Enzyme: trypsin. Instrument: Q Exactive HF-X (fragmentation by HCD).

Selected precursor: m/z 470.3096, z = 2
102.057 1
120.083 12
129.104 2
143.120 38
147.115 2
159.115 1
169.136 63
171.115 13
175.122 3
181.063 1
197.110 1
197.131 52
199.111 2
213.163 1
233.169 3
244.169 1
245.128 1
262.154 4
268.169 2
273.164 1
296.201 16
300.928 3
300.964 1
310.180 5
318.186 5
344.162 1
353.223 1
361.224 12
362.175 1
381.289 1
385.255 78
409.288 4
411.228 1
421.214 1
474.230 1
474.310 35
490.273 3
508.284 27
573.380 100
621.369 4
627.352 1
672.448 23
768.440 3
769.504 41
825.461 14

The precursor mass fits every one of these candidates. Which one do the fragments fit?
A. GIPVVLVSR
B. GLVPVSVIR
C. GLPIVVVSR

Candidate A: GIPVVLVSR.

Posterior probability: 99%
Ions assigned: {"573.38": "y5", "385.26": "y7^2", "169.14": "int(PV-CO)", "197.13": "int(PV)", "769.50": "y7", "143.12": "a2", "474.31": "y4", "672.45": "y6", "296.20": "int(PVV)", "171.12": "b2", "361.22": "y3", "409.29": "int(IPVV)", "262.15": "y2", "175.12": "y1", "268.17": "b3", "245.13": "y2-NH3", "213.16": "int(VL)"}
Likely interfering peptide: IGFIPTYK [z=2] - y1 147.12, y2 310.18, b3 318.19, y3 411.23, y4 508.28, y5 621.37, y6 768.44, y7 825.46